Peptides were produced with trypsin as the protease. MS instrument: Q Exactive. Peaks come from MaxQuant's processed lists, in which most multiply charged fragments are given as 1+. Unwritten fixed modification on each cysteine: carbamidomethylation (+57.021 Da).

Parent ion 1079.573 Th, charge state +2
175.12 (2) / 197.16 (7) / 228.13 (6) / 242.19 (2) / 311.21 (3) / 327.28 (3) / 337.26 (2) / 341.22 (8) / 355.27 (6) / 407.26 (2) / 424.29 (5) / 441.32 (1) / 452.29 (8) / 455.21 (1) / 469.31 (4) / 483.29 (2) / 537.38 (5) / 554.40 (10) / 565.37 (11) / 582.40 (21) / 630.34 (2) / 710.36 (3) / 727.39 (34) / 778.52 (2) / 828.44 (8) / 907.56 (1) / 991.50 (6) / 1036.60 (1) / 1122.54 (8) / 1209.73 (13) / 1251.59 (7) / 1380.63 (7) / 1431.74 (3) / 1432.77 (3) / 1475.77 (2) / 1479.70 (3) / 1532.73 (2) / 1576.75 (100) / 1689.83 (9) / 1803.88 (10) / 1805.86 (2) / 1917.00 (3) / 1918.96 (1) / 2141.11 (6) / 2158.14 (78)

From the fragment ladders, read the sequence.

Precursor at m/z 1079.573 and 2+, hence neutral mass 2157.131 Da.

For the y series, read from the C-terminus and start from water plus a proton (19.018):
y1 175.12: +156.10 = R
y ion 630.34: +455.22 = unidentified residues
y ion 727.39: +97.05 = P
y ion 828.44: +101.05 = T
y ion 991.50: +163.06 = Y
y ion 1122.54: +131.04 = M
y ion 1251.59: +129.05 = E
y ion 1380.63: +129.04 = E
y ion 1479.70: +99.07 = V
y ion 1576.75: +97.05 = P
y ion 1689.83: +113.08 = L/I
y ion 1803.88: +114.05 = N
From: last y ion; to: whole peptide (MH+); difference: 354.26 = unidentified residues

b ions, from the N-terminus, starting at a proton (1.007):
b2 242.19: +241.18 = a mass that would fit K + L/I
b3 355.27: +113.08 = L/I
b4 469.31: +114.04 = N
b5 582.40: +113.09 = L/I
b7 778.52: +196.12 = a mass that would fit P + V
b8 907.56: +129.04 = E
b9 1036.60: +129.04 = E
b ion 1431.74: +395.14 = unidentified residues

Result: [241.18]LNLPVEEMYTP[455.22]R, incomplete where a mass is shown. Leu and Ile weigh the same, so both are written L.

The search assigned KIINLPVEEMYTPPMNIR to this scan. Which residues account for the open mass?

KI weighs 241.179, for the gap of 241.18.
PMNI weighs 455.220, for the gap of 455.22.
Calculated mass 2157.133 Da; observed 2157.131 Da.

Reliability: 99%
What each peak is:
175.12 → y1
630.34 → y5
727.39 → y6
828.44 → y7
991.50 → y8
1122.54 → y9
1251.59 → y10
1380.63 → y11
1479.70 → y12
1576.75 → y13
1689.83 → y14
1803.88 → y15
242.19 → b2
355.27 → b3
469.31 → b4
582.40 → b5
778.52 → b7
907.56 → b8
1036.60 → b9
1431.74 → b12
710.36 → y6-NH3
337.26 → b3-H2O
452.29 → b4-NH3
565.37 → b5-NH3
327.28 → a3
441.32 → a4
554.40 → a5
2158.14 → prec
228.13 → internal IN
341.22 → internal IIN
455.21 → internal PVEE